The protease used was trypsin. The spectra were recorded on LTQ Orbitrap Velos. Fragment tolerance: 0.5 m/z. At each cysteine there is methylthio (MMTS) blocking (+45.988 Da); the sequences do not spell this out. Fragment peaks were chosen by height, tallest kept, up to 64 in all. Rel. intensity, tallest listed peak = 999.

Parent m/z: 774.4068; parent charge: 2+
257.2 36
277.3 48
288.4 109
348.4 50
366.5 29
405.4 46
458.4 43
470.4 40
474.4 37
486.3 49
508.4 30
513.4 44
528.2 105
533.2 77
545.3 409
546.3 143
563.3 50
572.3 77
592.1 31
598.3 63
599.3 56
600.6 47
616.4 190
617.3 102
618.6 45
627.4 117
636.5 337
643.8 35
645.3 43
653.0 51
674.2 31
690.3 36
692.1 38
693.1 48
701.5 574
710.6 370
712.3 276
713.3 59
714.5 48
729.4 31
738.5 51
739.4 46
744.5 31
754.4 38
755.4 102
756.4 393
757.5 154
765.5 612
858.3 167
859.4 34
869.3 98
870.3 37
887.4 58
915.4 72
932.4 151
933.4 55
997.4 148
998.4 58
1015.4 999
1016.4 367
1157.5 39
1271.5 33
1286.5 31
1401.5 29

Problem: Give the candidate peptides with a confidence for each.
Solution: FEAGKPSSKPKEDK
Confidence: almost certain

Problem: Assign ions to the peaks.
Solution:
mz,ion
508.4,y(9)++
533.2,b(5)
572.3,y(10)++
598.3,y(5)-H2O
616.4,y(5)
617.3,y(5) isotope
627.4,y(12)-H2O++
636.5,y(12)++
744.5,y(6)
765.5,precursor-H2O++
915.4,b(9)-NH3
932.4,b(9)
933.4,b(9) isotope
997.4,y(9)-H2O
1015.4,y(9)
1016.4,y(9) isotope
1157.5,b(11)
1271.5,y(12)
1286.5,b(12)
1401.5,b(13)

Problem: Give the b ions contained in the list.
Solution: b5, b9, b11, b12 and b13.

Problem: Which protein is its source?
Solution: ATP synthase mitochondrial F1 complex assembly factor 1 (BEMITA_LOCUS13905, A0A9P0C7A0), residues 71 to 84.

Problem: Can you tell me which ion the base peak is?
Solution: m/z 1015.4 is y(9): the last 9 residues (PSSKPKEDK), charge 1+.